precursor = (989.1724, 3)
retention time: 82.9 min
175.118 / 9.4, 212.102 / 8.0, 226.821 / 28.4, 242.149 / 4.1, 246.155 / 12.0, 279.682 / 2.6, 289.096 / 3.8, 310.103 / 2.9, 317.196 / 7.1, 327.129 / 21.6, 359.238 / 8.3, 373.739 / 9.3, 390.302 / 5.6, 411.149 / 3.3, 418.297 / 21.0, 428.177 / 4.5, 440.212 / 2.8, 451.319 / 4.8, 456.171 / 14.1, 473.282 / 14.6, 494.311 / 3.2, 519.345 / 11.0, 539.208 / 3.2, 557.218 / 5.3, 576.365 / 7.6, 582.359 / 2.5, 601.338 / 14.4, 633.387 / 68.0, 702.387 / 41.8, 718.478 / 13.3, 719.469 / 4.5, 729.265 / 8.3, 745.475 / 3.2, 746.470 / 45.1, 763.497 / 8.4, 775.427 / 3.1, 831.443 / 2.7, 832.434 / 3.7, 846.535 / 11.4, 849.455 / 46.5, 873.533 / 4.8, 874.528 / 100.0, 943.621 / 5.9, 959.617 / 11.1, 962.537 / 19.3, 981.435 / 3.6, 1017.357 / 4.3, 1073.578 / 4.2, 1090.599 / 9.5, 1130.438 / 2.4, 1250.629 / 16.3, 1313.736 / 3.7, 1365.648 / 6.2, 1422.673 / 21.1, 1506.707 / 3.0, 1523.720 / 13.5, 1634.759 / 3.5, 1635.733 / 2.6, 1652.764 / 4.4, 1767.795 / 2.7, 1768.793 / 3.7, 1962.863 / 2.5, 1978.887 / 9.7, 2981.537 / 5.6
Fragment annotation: {"175.118": "y(1)", "246.155": "y(2)", "359.238": "y(3)", "473.282": "y(4)", "601.338": "y(5)", "702.387": "y(6)", "849.455": "y(7)", "962.537": "y(8)", "1090.599": "y(9)", "1250.629": "y(10)", "1365.648": "y(11)", "1422.673": "y(12)", "1523.720": "y(13)", "1652.764": "y(14)", "1767.795": "y(15)", "1978.887": "y(17)", "418.297": "b(1)", "519.345": "b(2)", "576.365": "b(3)", "633.387": "b(4)", "746.470": "b(5)", "874.528": "b(6)", "1313.736": "b(10)", "831.443": "y(7)-H2O", "832.434": "y(7)-NH3", "1073.578": "y(9)-NH3", "1506.707": "y(13)-NH3", "1634.759": "y(14)-H2O", "1635.733": "y(14)-NH3", "981.435": "y(17)-NH3^2", "390.302": "a(1)", "718.478": "a(5)", "846.535": "a(6)", "212.102": "internal PN", "242.149": "internal LQ", "289.096": "internal C(cam)Q", "327.129": "internal PND", "440.212": "internal LPND", "456.171": "internal PNDE", "557.218": "internal PNDET", "1768.793": "y(15) isotope"}
Peptide: (tmtpro)-LTGGLQLPNDETGDC(cam)QLFTQNLAR, confident, 99%
Modifications: a TMTpro tag on the N-terminus and carbamidomethylation on C15; Calculated mass: 2964.4936 Da; Precursor mass error: +0.6 ppm; Intensity explained: 82%; Bonds covered: 22 of 23; Observed mass: 2964.495 Da

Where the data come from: Enzyme used for proteolysis: trypsin. Note that the instrument was Orbitrap Fusion Lumos.